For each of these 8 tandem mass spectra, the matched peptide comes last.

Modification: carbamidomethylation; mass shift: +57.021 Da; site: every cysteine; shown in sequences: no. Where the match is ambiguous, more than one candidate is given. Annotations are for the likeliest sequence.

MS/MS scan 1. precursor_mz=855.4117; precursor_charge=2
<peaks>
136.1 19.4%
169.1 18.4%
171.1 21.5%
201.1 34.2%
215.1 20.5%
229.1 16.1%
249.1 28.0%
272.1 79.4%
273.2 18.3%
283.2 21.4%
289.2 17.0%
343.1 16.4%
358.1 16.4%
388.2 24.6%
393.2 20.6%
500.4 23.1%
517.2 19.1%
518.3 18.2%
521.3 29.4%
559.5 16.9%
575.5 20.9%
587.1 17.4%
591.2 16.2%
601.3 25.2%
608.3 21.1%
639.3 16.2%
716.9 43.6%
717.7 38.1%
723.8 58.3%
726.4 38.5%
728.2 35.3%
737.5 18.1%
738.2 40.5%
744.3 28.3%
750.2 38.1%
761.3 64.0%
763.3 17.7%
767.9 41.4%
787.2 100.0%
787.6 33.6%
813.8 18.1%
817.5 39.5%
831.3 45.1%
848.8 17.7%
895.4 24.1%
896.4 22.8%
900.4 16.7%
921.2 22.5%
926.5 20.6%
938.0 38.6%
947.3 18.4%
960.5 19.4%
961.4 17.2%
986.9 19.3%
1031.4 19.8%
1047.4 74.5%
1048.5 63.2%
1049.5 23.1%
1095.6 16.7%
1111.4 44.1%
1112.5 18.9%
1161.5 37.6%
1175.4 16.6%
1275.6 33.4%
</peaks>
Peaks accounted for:
- 393.2: y(3) +FAR
- 521.3: y(4) +Q
- 895.4: y(7) +NM(ox)I
- 1111.4: y(9) +SE
- 215.1: b(2) +VD
- 272.1: b(3) +G
- 229.1: y(2)-NH3
- 763.3: y(6)-H2O
- 343.1: a(4)
- 1112.5: y(9) M+1
Candidate: VDGVDISENM(ox)IQFAR
Confidence: 90%
Could also be: none
Calculated mass: 1708.8090 Da
From protein: Methyltransferase type 11 (Tery_3753, Q10Y69)
Measured neutral mass: 1708.809 Da
Order taken from the database: V1-D2, V4-I6, S7-E8, N9-I11, F13-R15

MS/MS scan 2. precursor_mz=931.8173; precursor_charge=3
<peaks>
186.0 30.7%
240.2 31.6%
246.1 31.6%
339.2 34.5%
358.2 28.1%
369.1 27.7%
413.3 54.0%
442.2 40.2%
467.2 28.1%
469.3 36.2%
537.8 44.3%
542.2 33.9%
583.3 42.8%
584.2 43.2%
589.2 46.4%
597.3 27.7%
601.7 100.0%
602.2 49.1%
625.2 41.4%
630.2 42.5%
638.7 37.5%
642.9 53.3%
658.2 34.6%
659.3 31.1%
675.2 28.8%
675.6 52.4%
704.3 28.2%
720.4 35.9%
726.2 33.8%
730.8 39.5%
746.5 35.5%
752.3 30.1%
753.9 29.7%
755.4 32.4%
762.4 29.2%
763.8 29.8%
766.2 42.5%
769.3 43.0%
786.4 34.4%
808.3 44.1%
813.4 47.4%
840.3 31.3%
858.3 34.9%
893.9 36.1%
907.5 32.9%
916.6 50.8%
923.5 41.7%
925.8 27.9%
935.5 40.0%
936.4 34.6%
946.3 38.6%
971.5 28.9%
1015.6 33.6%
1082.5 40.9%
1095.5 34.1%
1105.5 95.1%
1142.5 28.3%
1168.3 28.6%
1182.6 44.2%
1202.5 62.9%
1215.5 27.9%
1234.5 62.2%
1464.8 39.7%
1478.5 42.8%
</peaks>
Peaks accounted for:
- 589.2: y(5)
- 935.5: y(9)
- 1105.5: y(11) +GI
- 946.3: b(8)
- 1202.5: b(10) +QQ
- 675.2: y(13)-NH3++
- 358.2: b(3)-H2O
- 925.8: precursor-H2O+++
Candidate: M(ox)NNTENLLQQLLM(ox)IGIGTTSLVTEK
Confidence: 90%
Could also be: none
Calculated mass: 2792.4300 Da
From protein: Phasin family protein (Tery_1468, Q115R6)
Measured neutral mass: 2792.430 Da
Order taken from the database: M1-L8, L11-I14, G15-I16, G17-S20, L21-K25

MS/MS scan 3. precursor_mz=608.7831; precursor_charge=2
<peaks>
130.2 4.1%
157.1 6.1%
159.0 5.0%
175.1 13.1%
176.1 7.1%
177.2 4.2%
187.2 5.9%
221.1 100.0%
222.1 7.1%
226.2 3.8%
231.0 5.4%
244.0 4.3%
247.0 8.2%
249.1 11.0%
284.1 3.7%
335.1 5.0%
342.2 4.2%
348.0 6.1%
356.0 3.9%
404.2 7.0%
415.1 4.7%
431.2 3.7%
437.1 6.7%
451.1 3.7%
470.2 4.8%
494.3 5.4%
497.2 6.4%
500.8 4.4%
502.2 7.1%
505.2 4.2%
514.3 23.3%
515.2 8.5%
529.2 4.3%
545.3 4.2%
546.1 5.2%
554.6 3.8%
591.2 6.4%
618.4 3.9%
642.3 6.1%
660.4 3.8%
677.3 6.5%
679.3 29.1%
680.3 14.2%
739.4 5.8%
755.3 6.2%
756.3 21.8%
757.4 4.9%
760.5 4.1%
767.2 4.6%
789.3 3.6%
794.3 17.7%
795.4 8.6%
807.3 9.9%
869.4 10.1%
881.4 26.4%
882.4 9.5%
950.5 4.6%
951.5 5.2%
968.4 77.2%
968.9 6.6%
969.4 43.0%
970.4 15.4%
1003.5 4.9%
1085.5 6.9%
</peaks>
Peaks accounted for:
- 175.1: y(1) +R
- 437.1: y(3) +YV
- 494.3: y(4) +G
- 679.3: y(6) +AN
- 794.3: y(7) +D
- 881.4: y(8) +S
- 968.4: y(9) +S
- 249.1: b(2) +TF
- 157.1: y(1)-H2O
- 950.5: y(9)-H2O
- 231.0: b(2)-H2O
- 221.1: a(2)
- 680.3: y(6) M+1
- 795.4: y(7) M+1
- 882.4: y(8) M+1
Candidate: TFSSDANGYVR
Confidence: 99%
Could also be: none
Calculated mass: 1215.5520 Da
From protein: Beta-ketoacyl synthase (Tery_3819, Q10Y11)
Measured neutral mass: 1215.552 Da
Order taken from the database: T1-F2, A6-N7, Y9-V10

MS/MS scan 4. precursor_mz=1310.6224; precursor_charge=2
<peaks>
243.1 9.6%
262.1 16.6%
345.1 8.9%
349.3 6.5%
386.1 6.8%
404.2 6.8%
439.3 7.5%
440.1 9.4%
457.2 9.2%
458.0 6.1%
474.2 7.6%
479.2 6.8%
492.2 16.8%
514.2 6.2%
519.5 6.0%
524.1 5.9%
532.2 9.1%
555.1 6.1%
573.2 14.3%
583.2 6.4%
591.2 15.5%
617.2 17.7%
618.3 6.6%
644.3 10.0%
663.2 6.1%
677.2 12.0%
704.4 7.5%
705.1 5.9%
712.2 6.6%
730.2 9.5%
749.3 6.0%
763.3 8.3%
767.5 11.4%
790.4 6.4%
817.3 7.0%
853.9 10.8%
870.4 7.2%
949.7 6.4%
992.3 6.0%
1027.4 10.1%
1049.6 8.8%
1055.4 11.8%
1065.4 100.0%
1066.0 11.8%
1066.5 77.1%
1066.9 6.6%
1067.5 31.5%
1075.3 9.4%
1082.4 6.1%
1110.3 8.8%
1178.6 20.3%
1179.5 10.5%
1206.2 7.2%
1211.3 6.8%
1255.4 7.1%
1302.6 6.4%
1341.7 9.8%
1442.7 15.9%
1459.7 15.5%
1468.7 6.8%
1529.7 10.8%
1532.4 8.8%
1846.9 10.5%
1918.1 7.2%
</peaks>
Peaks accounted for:
- 404.2: y(3) +TQR
- 767.5: y(6) +SYL
- 1065.4: y(9) +PNS
- 1341.7: y(11) +YI
- 1442.7: y(12) +T
- 1529.7: y(13) +S
- 262.1: b(2) +NM(ox)
- 492.2: b(4) +TE
- 591.2: b(5) +V
- 704.4: b(6) +L
- 749.3: y(6)-H2O
- 345.1: b(3)-H2O
- 474.2: b(4)-H2O
- 573.2: b(5)-H2O
- 763.3: a(7)
- 1178.6: y(10) or b(10)
Candidate: NM(ox)TEVLSNWSTYIPNSSYLTQR
Confidence: 99%
Could also be: none
Calculated mass: 2619.2275 Da
From protein: AhpC/TSA antioxidant enzyme (Tery_4161, Q10X57)
Measured neutral mass: 2619.230 Da
Order taken from the database: N1-M2, T3-E4, S7-W9, Y12-I13, P14-S16, S17-L19, T20-R22

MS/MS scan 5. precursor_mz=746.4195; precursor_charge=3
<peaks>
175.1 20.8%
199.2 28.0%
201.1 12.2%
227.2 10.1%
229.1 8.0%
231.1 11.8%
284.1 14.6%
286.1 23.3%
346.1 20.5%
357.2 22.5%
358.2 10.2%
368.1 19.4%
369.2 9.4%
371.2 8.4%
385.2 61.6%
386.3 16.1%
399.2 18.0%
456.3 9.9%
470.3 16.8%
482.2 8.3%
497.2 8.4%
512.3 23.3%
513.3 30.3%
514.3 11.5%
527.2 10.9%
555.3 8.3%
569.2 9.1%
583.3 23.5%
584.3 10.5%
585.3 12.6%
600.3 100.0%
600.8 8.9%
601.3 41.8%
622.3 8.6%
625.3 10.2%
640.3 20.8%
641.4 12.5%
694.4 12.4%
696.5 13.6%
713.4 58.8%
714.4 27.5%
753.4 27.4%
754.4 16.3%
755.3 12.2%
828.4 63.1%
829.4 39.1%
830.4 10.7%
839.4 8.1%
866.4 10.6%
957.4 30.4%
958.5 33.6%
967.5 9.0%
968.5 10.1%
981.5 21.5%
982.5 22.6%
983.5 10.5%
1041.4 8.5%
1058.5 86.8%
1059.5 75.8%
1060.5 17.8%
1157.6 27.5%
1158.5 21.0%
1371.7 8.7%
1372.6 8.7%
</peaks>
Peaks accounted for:
- 175.1: y(1) +R
- 385.2: y(3) +PL
- 513.3: y(4) +Q
- 600.3: y(5) +S
- 713.4: y(6) +I
- 357.2: y(6)++
- 828.4: y(7) +D
- 957.4: y(8) +E
- 1058.5: y(9) +T
- 1157.6: y(10) +V
- 1371.7: y(12) +DV
- 227.2: b(2) +II
- 284.1: b(3) +G
- 512.3: b(5) +LD
- 625.3: b(6) +I
- 753.4: b(8) +AG
- 866.4: b(9) +I
- 981.5: b(10) +D
- 368.1: y(3)-NH3
- 583.3: y(5)-NH3
- 1041.4: y(9)-NH3
- 968.5: y(18)-H2O++
- 482.2: b(10)-H2O++
- 199.2: a(2)
- 696.5: b(14)-H2O++ or b(7)
- 386.3: y(3) M+1
- 514.3: y(4) M+1
- 584.3: y(5)-NH3 M+1
- 714.4: y(6) M+1
- 754.4: b(8) M+1
- 829.4: y(7) M+1
- 1158.5: y(10) M+1
- 1372.6: y(12) M+1
Candidate: IIGLDIAGIDVVTEDISQPLR
Confidence: 99%
Could also be: none
Calculated mass: 2236.2315 Da
From protein: Cyanophycin synthetase (Tery_1965, Q113V7)
Measured neutral mass: 2236.237 Da
Order taken from the database: L4-D5, A7-G8, P19-L20

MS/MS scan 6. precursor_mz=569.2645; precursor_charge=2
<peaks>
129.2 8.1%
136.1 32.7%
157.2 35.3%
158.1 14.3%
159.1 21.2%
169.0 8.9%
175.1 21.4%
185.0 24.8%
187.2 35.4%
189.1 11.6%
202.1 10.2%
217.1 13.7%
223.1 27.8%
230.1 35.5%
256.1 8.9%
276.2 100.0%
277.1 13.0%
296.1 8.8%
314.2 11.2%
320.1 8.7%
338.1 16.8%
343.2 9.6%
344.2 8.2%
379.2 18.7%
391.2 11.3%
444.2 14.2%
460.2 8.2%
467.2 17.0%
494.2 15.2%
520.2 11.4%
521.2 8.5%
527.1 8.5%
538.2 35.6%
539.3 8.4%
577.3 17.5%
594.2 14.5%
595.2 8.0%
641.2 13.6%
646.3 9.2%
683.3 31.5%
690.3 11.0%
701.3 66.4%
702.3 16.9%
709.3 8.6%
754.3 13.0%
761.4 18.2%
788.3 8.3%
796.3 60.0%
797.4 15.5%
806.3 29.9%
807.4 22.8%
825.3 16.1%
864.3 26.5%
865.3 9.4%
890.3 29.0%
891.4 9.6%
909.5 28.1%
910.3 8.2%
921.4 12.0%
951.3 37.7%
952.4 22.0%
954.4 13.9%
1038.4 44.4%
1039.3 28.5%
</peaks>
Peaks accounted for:
- 175.1: y(1) +R
- 276.2: y(2) +T
- 391.2: y(3) +D
- 538.2: y(4) +F
- 701.3: y(5) +Y
- 864.3: y(6) +Y
- 951.3: y(7) +S
- 1038.4: y(8) +S
- 187.2: b(2) +VS
- 157.2: y(1)-H2O
- 169.0: b(2)-H2O
- 256.1: b(3)-H2O
- 159.1: a(2)
- 520.2: y(4)-H2O or y(8)++
- 136.1: imm. Y
- 539.3: y(4) M+1
- 702.3: y(5) M+1
- 865.3: y(6) M+1
- 952.4: y(7) M+1
- 1039.3: y(8) M+1
Candidate: VSSYYFDTR
Confidence: 99%
Could also be: none
Calculated mass: 1136.5138 Da
From protein: Metallophosphoesterase (Tery_0082, Q11A84)
Measured neutral mass: 1136.514 Da
Order taken from the database: none

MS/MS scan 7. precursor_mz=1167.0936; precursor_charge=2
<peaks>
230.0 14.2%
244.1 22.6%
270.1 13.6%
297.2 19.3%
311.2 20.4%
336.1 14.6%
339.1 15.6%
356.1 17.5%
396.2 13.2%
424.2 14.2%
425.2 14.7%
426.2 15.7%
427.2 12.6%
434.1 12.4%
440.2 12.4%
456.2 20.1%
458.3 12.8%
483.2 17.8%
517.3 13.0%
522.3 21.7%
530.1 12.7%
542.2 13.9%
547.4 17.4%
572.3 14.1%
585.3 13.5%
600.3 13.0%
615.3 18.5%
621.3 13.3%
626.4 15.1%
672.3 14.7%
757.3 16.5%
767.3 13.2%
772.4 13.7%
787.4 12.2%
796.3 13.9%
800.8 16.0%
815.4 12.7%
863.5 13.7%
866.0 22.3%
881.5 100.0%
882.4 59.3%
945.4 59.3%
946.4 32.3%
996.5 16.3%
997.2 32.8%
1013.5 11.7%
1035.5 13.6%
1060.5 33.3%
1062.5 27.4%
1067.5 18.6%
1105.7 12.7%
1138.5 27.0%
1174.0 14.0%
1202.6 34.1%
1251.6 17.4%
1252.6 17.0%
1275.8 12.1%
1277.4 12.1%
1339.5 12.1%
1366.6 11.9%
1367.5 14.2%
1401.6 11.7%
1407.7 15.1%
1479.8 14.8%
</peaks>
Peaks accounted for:
- 522.3: y(4)
- 621.3: y(5) +V
- 945.4: y(8) +PNL
- 1060.5: y(9) +D
- 244.1: b(3) +AAT
- 542.2: b(7)
- 339.1: b(4)-H2O
- 396.2: b(5)-H2O
- 772.4: b(9)-H2O
- 615.3: a(8)
- 1202.6: y(11) or b(13)
- 946.4: y(8) M+1
Candidate: AATLGGATFLDIAADPNLVEM(ox)AR
Confidence: 90%
Could also be: none
Calculated mass: 2332.1733 Da
From protein: DUF561 domain-containing protein (Tery_4571, Q10W27)
Measured neutral mass: 2332.173 Da
Order taken from the database: A1-T3, L4-A7, T8-A14, P16-L18, E20-R23

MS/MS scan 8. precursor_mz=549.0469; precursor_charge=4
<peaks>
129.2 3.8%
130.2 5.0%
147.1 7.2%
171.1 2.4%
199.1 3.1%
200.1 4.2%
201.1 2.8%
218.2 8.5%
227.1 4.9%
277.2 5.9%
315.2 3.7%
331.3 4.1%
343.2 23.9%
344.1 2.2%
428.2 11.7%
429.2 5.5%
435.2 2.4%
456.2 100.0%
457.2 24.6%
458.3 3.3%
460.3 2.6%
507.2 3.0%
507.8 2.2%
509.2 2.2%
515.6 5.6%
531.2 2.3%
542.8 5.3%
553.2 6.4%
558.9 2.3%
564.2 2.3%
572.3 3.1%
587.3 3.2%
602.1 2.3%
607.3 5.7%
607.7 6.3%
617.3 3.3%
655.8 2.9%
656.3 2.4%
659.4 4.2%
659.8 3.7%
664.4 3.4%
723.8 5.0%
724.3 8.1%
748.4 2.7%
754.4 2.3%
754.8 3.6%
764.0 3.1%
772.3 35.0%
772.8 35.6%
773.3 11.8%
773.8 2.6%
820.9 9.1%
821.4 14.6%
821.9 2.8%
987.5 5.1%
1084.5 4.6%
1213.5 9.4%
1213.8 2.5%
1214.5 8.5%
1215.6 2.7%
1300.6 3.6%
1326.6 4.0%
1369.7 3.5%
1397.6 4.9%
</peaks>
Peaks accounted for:
- 147.1: y(1) +K
- 218.2: y(2) +A
- 331.3: y(3) +L
- 460.3: y(4) +E
- 531.2: y(5) +A
- 724.3: y(13)++
- 772.8: y(14)++ +P
- 821.4: y(15)++ +P
- 343.2: b(3) +RGE
- 456.2: b(4) +L
- 553.2: b(5) +P
- 277.2: b(5)++
- 200.1: y(2)-H2O
- 1300.6: y(12)-NH3
- 315.2: a(3)
- 428.2: a(4)
- 457.2: b(4) M+1
Candidate: RGELPPPEFSRPEVAAELAK
Confidence: 99%
Could also be: none
Calculated mass: 2192.1590 Da
From protein: Sulfate adenylyltransferase (sat, Q111K4)
Measured neutral mass: 2192.158 Da
Order taken from the database: R1-E3, E8-A15

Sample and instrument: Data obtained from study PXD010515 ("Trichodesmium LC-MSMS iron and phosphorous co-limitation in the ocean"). Sample source (organism): Trichodesmium erythraeum IMS101. Proteins extracted, embedded in polyacrylamide tube gel, reduced, alkylated, trypsin digested, peptides extracted; label-free LC-MS/MS on Orbitrap Fusion. The sample: strain: IMS101. enzyme=trypsin. These spectra were measured on Orbitrap Fusion. The fragment scans are low resolution (about ±0.5 m/z).